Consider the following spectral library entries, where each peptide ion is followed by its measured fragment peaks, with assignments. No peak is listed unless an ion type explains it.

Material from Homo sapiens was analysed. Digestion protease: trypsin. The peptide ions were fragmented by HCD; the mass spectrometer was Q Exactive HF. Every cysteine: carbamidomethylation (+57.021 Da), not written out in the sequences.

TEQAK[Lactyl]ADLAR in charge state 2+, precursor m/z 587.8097
200.102 102 int(QA)
203.103 742 a2
213.087 116 b2-H2O
231.098 468 b2
240.099 121 int(EQ-H2O)
244.166 25 int(AK[Lactyl]-CO)
246.157 139 y2
258.109 42 int(EQ)
272.161 55 int(AK[Lactyl])
300.155 32 int(ADL)
341.146 52 b3-H2O
343.197 22 int(AK[Lactyl]A)
359.159 214 b3
359.241 587 y3
373.213 92 y6^2
387.188 64 int(K[Lactyl]AD)
400.222 37 y7-NH3^2
412.185 23 b4-H2O
430.196 85 b4
458.227 30 int(AK[Lactyl]AD)
463.758 516 y8-H2O^2
472.760 37 y8^2
474.268 402 y4
545.305 955 y5
745.422 649 y6
816.460 999 y7
926.500 110 y8-H2O
927.495 310 y8-NH3
944.516 707 y8
Posterior probability: 0.90

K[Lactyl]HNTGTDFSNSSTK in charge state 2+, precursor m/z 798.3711
248.161 99 y2
252.108 61 int(HN)
310.187 115 a2
321.154 111 b2-NH3
335.191 121 y3
338.182 999 b2
435.203 40 b3-NH3
452.226 122 b3
536.267 84 y5
553.273 66 b4
623.295 102 y6
689.308 78 y13-H2O^2
698.310 195 y13^2
770.363 123 y7
789.366 92 prec-H2O^2
789.861 97 prec-NH3^2
826.373 57 b7
1043.465 137 y10
1144.507 153 y11
1240.557 57 y12-H2O
1241.536 82 y12-NH3
1258.565 321 y12
Posterior probability: 0.90